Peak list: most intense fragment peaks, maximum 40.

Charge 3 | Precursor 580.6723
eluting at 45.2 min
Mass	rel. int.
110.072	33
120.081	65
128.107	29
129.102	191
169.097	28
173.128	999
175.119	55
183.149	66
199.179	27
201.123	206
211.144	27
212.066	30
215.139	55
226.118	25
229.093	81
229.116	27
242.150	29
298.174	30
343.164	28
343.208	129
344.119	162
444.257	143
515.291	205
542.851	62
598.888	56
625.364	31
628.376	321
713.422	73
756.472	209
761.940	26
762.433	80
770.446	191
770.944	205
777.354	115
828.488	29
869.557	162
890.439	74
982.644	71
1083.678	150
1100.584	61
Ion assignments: 169.097: internal PA, 173.128: a2, 175.119: y1, 201.123: b2, 215.139: internal IT, 229.093: internal NN, 229.116: internal DI, 343.208: y3, 344.119: internal NND, 444.257: y4, 515.291: y5, 598.888: y11^2+, 628.376: y6, 713.422: y13^2+, 756.472: y7, 761.940: y14-NH3^2+, 770.446: y14^2+, 770.944: y14^2+ 13C, 869.557: y8, 982.644: y9, 1083.678: y10
Candidate peptides:
- TVNNDITLLKLATPAR	firm, 99%
Mods: none
Precursor mass error: +0.5 ppm
Intensity explained: 78%
Bonds covered: 12 of 15
Residues whose order the peaks leave open: T1-V2, N4-D5, P14-A15

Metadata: Sampled organism(s): Homo sapiens. For these spectra the fragmentation method was HCD.